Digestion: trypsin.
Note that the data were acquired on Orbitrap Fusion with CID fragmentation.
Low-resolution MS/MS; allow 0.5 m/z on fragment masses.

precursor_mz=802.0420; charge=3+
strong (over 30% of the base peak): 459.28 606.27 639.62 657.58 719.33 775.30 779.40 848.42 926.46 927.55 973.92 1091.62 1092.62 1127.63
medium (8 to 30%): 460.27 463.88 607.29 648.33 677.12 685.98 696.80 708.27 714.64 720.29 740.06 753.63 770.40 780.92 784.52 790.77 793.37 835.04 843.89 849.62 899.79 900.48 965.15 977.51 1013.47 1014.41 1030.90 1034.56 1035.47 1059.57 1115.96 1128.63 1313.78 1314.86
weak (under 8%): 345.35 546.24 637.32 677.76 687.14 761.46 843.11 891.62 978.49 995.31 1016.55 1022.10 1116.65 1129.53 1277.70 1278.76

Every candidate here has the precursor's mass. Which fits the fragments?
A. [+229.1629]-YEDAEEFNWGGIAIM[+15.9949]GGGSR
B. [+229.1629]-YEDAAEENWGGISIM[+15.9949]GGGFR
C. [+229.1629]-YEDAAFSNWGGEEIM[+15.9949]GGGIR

C fits best. Tally of matched b and y ions: 5 for A, 5 for B and 20 for C.

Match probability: 99%
Peak annotations: y3 345.35, y5 459.28, y5 iso1 460.27, b6²⁺ 463.88, y11²⁺ 546.24, y6 606.27, y6 iso1 607.29, b3 637.32, y12²⁺ 639.62, b10²⁺ 685.98, y13²⁺ 696.80, b4 708.27, b11²⁺ 714.64, y7 719.33, y7 iso1 720.29, y14²⁺ 740.06, b5-H2O 761.46, b5 779.40, y8 848.42, y8 iso1 849.62, b14²⁺ 899.79, b6 926.46, b6 iso1 927.55, b15²⁺ 973.92, y9 977.51, y9 iso1 978.49, b7 1013.47, b7 iso1 1014.41, y10-H2O 1016.55, b17²⁺ 1030.90, y10 1034.56, y10 iso1 1035.47, y11 1091.62, y11 iso1 1092.62, b19²⁺ 1115.96, b8 1127.63, b8 iso1 1128.63, y12 1277.70, y12 iso1 1278.76